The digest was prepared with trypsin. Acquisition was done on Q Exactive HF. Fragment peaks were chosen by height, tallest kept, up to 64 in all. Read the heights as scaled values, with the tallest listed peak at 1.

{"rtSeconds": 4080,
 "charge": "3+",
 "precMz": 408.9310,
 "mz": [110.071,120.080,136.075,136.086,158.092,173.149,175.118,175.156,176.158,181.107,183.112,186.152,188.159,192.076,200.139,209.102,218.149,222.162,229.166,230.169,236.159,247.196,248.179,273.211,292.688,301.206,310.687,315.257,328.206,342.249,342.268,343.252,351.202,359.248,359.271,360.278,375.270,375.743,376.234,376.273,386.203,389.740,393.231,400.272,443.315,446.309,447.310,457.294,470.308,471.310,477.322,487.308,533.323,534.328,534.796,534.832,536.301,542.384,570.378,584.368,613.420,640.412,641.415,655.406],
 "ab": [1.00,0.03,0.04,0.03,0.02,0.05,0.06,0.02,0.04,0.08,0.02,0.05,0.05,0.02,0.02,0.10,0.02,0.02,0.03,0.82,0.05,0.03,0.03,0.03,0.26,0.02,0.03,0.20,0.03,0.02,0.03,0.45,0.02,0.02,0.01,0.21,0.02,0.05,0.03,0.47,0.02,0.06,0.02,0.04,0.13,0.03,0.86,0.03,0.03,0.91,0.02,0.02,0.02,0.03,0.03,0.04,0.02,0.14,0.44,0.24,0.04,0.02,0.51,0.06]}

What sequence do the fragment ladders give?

Precursor m/z 408.9310 at 3+ works out to 1223.771 Da neutral mass.

y ladder as read from the C-terminus, with water plus a proton (19.018) as the base:
y1 376.273: +357.255 = K(+229.16)
y2 447.310: +71.037 = A
y3 584.368: +137.058 = H
y4 655.406: +71.038 = A
From the end of the y ladder to the whole peptide (MH+): 569.37 = residues left unassigned

b ions, from the N-terminus, starting at a proton (1.007):
b1 343.252: +342.245 = L/I with the terminal +229.16
b2 471.310: +128.058 = Q
b3 570.378: +99.068 = V
b4 641.415: +71.037 = A
Mass difference, last b ion to MH+ minus H2O: 565.35 = residues left unassigned

Match: (+229.16)-LQVAHAK(+229.16), calculated mass 1223.776 Da. The mass differences alone cannot distinguish L from I.

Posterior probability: 99%
Peak labels:
y1	376.273
y2	447.310
y3	584.368
y3(2+)	292.688
y4	655.406
y4(2+)	328.206
b1	343.252
b2	471.310
b3	570.378
b4	641.415
b5(2+)	389.740
y1-17	359.248
a1	315.257
a2	443.315
a3	542.384
a4	613.420
internal AH-28	181.107
internal AH	209.102
imm H	110.071
whole tag	230.169